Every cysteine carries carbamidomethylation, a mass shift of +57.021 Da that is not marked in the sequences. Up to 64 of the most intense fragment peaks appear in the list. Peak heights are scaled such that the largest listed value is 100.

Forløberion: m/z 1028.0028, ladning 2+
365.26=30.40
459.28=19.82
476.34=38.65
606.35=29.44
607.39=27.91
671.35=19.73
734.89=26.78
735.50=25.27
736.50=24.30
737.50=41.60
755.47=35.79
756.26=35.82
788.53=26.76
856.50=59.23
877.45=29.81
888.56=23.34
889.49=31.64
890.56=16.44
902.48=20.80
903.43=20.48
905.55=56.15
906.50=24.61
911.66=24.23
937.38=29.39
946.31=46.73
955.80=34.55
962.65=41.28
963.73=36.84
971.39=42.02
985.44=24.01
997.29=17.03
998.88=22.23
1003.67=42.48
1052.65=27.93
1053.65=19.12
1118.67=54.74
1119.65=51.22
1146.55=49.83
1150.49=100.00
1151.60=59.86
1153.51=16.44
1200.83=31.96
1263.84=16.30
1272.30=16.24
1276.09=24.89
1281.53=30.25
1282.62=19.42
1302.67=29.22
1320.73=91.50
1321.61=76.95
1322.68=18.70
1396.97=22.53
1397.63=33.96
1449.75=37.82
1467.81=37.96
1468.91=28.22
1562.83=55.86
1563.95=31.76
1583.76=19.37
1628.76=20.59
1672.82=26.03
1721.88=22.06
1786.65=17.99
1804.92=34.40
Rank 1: not identified

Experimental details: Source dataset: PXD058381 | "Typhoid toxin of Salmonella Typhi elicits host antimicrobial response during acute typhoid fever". The biological material was derived from Homo sapiens. Sample details: material: blood plasma, immunodepleted of 14 abundant proteins. The sample was digested using trypsin. Tandem mass spectra were obtained on LTQ Orbitrap Elite by means of CID fragmentation. Fragment masses are of low resolution, good to about 0.5 m/z.